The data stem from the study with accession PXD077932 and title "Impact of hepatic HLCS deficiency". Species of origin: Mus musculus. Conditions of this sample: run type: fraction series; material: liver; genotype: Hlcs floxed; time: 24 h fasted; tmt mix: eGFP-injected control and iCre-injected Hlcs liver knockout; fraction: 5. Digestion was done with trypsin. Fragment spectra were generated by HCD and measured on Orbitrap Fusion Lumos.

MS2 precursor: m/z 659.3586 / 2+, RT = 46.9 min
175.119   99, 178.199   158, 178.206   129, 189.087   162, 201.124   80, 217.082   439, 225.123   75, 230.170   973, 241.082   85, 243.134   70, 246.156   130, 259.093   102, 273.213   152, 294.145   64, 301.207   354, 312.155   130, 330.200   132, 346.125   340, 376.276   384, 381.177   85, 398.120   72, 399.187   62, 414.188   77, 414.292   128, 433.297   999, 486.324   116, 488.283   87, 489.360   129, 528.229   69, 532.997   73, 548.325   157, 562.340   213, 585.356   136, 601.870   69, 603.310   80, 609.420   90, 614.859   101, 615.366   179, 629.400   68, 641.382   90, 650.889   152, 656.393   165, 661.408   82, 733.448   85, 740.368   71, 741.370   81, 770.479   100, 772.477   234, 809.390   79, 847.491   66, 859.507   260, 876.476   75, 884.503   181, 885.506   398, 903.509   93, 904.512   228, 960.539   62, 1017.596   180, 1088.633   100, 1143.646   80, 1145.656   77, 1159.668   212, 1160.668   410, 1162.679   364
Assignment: SEELSLPEGK[TMT6plex] 0.99
PTMs: a TMT 6/10/11-plex tag on K10
Chemical formula: C54[13C]4H97N12[15N]O21
Calculated monoisotopic mass: 1316.7027 Da
Precursor mass error: -0.0 ppm
Intensity explained: 38%
Protein: Unconventional myosin-XVIIIa (Myo18a, Q9JMH9)
Marked peaks: {"y1 +K[TMT6plex]": 376.28, "y2 +G": 433.30, "y3 +E": 562.34, "y5 +LP": 772.48, "y6 +S": 859.51, "b2 +SE": 217.08, "b3 +E": 346.13, "y4-H2O": 641.38, "b5-H2O": 528.23, "a2": 189.09, "cleaved tag": 230.17}